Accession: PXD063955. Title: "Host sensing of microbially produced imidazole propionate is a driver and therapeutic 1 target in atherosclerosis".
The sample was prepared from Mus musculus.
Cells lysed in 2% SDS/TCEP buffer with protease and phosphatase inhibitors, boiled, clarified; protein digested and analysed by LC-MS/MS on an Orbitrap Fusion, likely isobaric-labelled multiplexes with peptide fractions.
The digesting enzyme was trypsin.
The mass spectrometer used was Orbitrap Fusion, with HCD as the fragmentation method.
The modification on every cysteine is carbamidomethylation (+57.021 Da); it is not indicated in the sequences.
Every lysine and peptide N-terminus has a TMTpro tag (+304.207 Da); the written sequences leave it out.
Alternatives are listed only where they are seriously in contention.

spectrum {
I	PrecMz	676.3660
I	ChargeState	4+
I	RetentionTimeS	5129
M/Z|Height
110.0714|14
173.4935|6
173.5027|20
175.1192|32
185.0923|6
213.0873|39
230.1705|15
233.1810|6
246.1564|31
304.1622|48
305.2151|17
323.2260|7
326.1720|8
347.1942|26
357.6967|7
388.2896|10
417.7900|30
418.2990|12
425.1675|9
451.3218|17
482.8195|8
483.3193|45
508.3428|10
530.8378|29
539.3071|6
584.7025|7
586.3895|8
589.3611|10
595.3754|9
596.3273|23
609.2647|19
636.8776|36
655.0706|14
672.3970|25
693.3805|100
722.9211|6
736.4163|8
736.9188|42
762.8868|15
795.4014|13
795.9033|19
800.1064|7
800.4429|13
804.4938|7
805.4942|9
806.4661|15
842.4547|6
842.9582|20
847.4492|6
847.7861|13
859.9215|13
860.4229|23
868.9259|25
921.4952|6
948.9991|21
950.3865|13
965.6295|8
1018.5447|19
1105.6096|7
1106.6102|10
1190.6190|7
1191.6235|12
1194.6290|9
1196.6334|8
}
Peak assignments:
y1 175.12
y5 539.31
y6 596.33
y7 693.38
y7^2 347.19
y8 806.47
y9 921.50
y10 1018.54
b2^2 417.79
b4^2 530.84
b6^2 636.88
b7^2 672.40
b8^2 736.92
b10^2 842.96
b12^2 949.00
int. PD-CO 185.09
int. PD 213.09
int. PDL 326.17
int. PDPD 425.17
immonium H 110.07
whole tag 305.22
Proposed sequence: PKPEPDAEPDPDLPGGGLHR (0.99)
Modified residues: only the fixed ones | Precursor mass error: +1.0 ppm | Explained intensity: 48% | Backbone bonds with an ion: 12 of 19 | Protein: Zinc finger protein 593 (Znf593, Q9DB42) | Protein's organism: Mus musculus | Order taken from the database: P1-K2, P3-E4, P5-D6, P9-D10, G16-H19